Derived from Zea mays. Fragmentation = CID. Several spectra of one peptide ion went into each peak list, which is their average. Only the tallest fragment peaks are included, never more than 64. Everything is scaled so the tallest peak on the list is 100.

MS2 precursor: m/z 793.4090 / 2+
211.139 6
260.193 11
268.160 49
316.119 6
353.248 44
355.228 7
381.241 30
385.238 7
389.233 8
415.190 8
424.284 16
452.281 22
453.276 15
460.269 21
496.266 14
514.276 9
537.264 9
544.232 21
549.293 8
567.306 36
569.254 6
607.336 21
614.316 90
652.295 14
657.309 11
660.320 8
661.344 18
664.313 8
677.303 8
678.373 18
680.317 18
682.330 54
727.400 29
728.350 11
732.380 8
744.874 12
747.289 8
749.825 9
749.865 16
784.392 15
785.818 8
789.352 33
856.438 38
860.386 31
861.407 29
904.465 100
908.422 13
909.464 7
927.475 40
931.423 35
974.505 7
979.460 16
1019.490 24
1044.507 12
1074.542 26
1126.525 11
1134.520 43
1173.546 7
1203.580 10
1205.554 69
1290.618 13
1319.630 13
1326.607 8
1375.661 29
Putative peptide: PLGLADDPEAFAELK - near certain, 99%
PTMs: none; Chemical formula: C72H112N16O24; Backbone bonds with an ion: 12 of 14; From protein: Chlorophyll a-b binding protein 1, chloroplastic (CAB1, P12329); Residues: 193-207; Species: Zea mays
Peak assignments:
260.193	y2
389.233	y3
460.269	y4
607.336	y5
678.373	y6
904.465	y8
1019.490	y9
1134.520	y10
1205.554	y11
1375.661	y13
744.874	y14^2
211.139	b2
268.160	b3
381.241	b4
452.281	b5
567.306	b6
682.330	b7
908.422	b9
979.460	b10
1126.525	b11
1326.607	b13
661.344	y6-NH3
549.293	b6-H2O
664.313	b7-H2O
353.248	a4
424.284	a5
784.392	precursor-H2O^2
355.228	internal LGLA